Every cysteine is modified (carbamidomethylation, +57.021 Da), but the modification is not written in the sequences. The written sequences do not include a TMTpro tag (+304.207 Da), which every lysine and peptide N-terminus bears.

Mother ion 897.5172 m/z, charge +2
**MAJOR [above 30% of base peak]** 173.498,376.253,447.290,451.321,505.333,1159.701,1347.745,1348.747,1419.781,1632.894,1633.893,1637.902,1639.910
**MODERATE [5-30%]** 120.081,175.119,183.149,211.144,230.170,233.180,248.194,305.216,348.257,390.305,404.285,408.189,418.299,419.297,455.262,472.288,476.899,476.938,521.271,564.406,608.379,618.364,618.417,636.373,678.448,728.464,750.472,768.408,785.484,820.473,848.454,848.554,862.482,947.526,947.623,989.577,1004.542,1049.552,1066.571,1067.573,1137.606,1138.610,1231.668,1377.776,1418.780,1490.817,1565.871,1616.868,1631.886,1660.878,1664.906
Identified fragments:
175.119,y1 +R
472.288,y4 +PIS
862.482,y8
1066.571,y10 +GF
1137.606,y11 +A
1347.745,y13 +PL
1418.780,y14 +A
376.253,b1 +A
447.290,b2 +A
728.464,b5 +PLA
785.484,b6 +G
989.577,b8 +FG
455.262,y4-NH3
1049.552,y10-NH3
348.257,a1
419.297,a2
120.081,immonium F
305.216,whole tag
1067.573,y10 13C
1348.747,y13 13C
Ranked matches:
  AAPLAGFGYGLPISR	confident, 99%
PTMs: only the fixed ones
Mass error: +2.1 ppm
Bond coverage: 9 of 14
Species: Mus musculus

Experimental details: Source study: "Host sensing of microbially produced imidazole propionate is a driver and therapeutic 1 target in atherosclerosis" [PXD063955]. The biological source of the sample is Mus musculus. The proteins had been digested by trypsin. MS/MS on Orbitrap Fusion, fragmentation by HCD.